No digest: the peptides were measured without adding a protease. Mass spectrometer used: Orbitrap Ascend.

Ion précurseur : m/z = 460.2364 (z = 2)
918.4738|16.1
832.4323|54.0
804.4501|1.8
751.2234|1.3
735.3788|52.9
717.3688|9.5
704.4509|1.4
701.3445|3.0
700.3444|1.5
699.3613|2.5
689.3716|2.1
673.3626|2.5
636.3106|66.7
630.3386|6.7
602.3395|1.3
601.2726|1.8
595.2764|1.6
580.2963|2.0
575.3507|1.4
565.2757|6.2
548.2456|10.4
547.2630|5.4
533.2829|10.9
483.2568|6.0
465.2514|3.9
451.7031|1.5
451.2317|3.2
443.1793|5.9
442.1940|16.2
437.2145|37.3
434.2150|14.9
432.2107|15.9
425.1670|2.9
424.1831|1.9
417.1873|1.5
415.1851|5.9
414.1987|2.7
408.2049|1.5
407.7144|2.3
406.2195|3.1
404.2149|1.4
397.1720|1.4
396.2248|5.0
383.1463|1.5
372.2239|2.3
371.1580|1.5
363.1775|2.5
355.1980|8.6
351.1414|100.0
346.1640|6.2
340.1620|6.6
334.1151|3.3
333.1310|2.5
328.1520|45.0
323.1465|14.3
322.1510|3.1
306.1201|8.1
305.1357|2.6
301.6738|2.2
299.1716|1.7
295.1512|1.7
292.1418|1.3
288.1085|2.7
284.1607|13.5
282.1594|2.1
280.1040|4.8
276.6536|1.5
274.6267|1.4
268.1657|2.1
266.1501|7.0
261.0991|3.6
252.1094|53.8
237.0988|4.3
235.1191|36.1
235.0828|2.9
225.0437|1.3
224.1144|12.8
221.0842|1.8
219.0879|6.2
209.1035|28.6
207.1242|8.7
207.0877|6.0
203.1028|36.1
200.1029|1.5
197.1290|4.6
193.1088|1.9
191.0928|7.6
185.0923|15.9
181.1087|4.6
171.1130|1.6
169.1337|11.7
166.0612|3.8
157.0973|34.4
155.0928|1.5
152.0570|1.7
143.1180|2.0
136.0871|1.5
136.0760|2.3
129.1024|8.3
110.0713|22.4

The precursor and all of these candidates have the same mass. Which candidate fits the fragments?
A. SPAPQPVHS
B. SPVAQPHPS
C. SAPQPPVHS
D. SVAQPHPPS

B. Tally of matched b and y ions: 4 for A, 13 for B, 2 for C and 6 for D.

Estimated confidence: very high, 99%
Matched peaks:
110.0713: immonium H
143.1180: int. VA-CO
157.0973: a2
169.1337: int. PV-CO
171.1130: int. VA
185.0923: b2
197.1290: int. PV
200.1029: int. AQ
203.1028: y2
207.1242: int. PH-CO
235.1191: int. PH
266.1501: b3-H2O
268.1657: int. PVA
274.6267: y5-NH3++
284.1607: b3
299.1716: int. VAQ
322.1510: y3-H2O
340.1620: y3
355.1980: b4
363.1775: int. QPH
396.2248: int. PVAQ
407.7144: b8++
408.2049: y8-NH3++
434.2150: int. AQPH
437.2145: y4
451.2317: prec-H2O++
483.2568: b5
547.2630: y5-H2O
548.2456: y5-NH3
565.2757: y5
630.3386: int. PVAQPH
636.3106: y6
689.3716: a7
699.3613: b7-H2O
700.3444: b7-NH3
717.3688: b7
735.3788: y7
832.4323: y8